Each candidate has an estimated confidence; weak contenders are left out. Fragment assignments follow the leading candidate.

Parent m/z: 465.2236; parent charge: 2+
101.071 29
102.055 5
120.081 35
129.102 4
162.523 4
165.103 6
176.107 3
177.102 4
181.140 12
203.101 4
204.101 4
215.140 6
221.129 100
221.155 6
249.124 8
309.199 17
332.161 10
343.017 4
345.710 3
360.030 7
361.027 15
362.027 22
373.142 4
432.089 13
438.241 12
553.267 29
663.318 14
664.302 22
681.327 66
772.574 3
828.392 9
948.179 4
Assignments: 181.140 (y1), 309.199 (y2), 438.241 (y3), 553.267 (y4), 681.327 (y5), 828.392 (y6), 249.124 (b2), 663.318 (y5-H2O), 664.302 (y5-NH3), 332.161 (y5-H2O²⁺), 221.129 (a2), 101.071 (Imm-Q), 102.055 (Imm-E), 120.081 (Imm-F)
Peptide call: TFQDEQR[Label:13C(6)]
P(correct): 99%
Alternatives: n/a
Backbone bonds with an ion: 6 of 6 | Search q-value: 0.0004 | Protein: Ubiquitin carboxyl-terminal hydrolase 54 (USP54, Q70EL1) | Organism: Homo sapiens | Order not shown by the fragments: none

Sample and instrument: Source species: Homo sapiens. The study asks how cells tolerate RNA damage caused by the chemotherapeutic nucleoside analogue azacytidine, and identifies RNF25 as a resistance factor and GCN1/GCN2 as mediators of the integrated stress response. Triple-SILAC-labelled HAP1 cells of different genotypes (control AAVS, RNF25, GCN1 or GCN2 knockout) were treated with cytidine or azacytidine for 4 hours. Labels were pooled, and ubiquitylome (diGly) and phosphoproteome enrichments were analysed. Recorded for this sample: strain: HAP1; material: cells; dose: 5 µM; time: 4 hours; extract: diGly (ubiquitin remnant) peptide enrichment. The peptides come from proteins digested with trypsin. Data were collected with HCD fragmentation on Q Exactive Plus.